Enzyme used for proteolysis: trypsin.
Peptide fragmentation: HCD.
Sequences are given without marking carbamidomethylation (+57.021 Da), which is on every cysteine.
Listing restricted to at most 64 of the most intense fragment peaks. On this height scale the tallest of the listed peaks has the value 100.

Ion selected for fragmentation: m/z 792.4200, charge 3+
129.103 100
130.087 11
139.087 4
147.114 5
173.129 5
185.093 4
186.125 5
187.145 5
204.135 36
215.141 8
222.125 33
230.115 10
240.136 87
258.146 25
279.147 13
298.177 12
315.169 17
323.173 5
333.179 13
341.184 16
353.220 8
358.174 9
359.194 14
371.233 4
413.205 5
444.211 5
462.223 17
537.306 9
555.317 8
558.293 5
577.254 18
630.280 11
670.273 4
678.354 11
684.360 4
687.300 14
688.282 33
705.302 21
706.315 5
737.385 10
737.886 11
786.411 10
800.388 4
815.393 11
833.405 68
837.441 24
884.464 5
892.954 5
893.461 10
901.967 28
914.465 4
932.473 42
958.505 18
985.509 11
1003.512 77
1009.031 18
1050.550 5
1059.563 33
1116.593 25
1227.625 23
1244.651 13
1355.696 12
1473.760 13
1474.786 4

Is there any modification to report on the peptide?
Yes; deamidation on N17.

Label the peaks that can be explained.
147.114 y1 +K, 204.135 y2 +G, 333.179 y3 +E, 462.223 y4 +E, 577.254 y5 +N[Deamidated], 705.302 y6 +Q, 833.405 y7 +K, 932.473 y8 +V, 1116.593 y10 +LA, 1244.651 y11 +Q, 1473.760 y13 +TQ, 737.385 y13^2, 837.441 y15^2 +SL, 901.967 y16^2 +E, 958.505 y17^2 +L, 1009.031 y18^2 +T, 1059.563 y19^2 +T, 258.146 b2 +EK, 359.194 b3 +T, 129.103 y1-18, 130.087 y1-17, 186.125 y2-18, 315.169 y3-18, 444.211 y4-18, 687.300 y6-18, 688.282 y6-17, 815.393 y7-18, 914.465 y8-18, 1227.625 y11-17, 892.954 y16-18^2, 1050.550 y19-18^2, 240.136 b2-18, 341.184 b3-18, 555.317 b5-18, 684.360 b6-18, 678.354 b12-17^2, 786.411 prec-18^3, 187.145 int TL-28, 215.141 int TL, 230.115 int TQ, 358.174 int TQQ, 737.886 y13^2+i, 893.461 y16-18^2+i

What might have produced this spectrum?
- EKTTLESLTQQLAVKQN[Deamidated]EEGK (0.98)

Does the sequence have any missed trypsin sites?
Yes, 2: after K2 and K15.

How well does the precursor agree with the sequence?
The mass error is +6.5 ppm, as the calculated m/z is 792.4149.

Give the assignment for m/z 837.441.
At m/z 837.441: y15^2, corresponding to the last 15 residues (SLTQQLAVKQNEEGK), charge 2+.